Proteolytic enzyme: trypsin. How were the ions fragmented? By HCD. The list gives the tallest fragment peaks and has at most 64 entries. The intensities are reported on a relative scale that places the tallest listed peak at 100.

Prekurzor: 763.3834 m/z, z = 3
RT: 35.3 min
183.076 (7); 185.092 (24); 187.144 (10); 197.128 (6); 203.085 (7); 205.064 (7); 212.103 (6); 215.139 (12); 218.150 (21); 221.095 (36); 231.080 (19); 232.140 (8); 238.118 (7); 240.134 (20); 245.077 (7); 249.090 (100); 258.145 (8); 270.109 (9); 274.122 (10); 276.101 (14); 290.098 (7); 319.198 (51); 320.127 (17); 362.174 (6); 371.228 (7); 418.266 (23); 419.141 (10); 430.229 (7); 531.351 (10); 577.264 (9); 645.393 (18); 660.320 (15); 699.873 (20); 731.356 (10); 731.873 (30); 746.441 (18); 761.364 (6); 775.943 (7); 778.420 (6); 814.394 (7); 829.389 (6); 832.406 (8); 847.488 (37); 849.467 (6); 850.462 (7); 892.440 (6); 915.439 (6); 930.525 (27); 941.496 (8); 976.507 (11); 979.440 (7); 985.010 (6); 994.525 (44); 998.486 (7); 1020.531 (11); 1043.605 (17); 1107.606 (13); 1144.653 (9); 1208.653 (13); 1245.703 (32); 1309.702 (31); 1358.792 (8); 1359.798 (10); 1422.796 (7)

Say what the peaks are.
185.092 (b2-CH4SO) | 187.144 (internal IT-CO) | 197.128 (internal IT-H2O) | 215.139 (internal IT) | 218.150 (y2) | 221.095 (a2) | 231.080 (b2-H2O) | 240.134 (internal EK-H2O) | 245.077 (internal DE) | 249.090 (b2) | 258.145 (internal EK) | 290.098 (internal SSD) | 319.198 (y3) | 320.127 (b3) | 362.174 (internal TIM[+15.9949]) | 371.228 (internal EKI) | 418.266 (y4) | 419.141 (internal SSDE) | 430.229 (internal TTNL) | 531.351 (y5) | 645.393 (y6) | 746.441 (y7) | 775.943 (y14²⁺) | 847.488 (y8) | 915.439 (b9-CH4SO) | 930.525 (y9-CH4SO) | 941.496 (y17²⁺) | 976.507 (y9-H2O) | 979.440 (b9) | 985.010 (y18²⁺) | 994.525 (y9) | 1020.531 (y19²⁺) | 1043.605 (y10-CH4SO) | 1107.606 (y10) | 1144.653 (y11-CH4SO) | 1208.653 (y11) | 1245.703 (y12-CH4SO) | 1309.702 (y12) | 1358.792 (y13-CH4SO) | 1359.798 (y13-CH4SO 13C) | 1422.796 (y13)

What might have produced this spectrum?
* M[+15.9949]TASSDEKITTIM[+15.9949]TTNLVTAK [high]

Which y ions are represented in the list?
y2, y3, y4, y5, y6, y7, y8, y9, y10, y11, y12, y13, y14, y17, y18 and y19.

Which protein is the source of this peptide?
Inosine-5'-monophosphate dehydrogenase (guaB, Q8KCW4), residues 146 to 166.

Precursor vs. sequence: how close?
Referenced to the computed m/z of 763.3835, the error is -0.2 ppm.

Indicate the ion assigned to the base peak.
At m/z 249.090 the ion is b2, which denotes the first 2 residues (MT), charge 1+.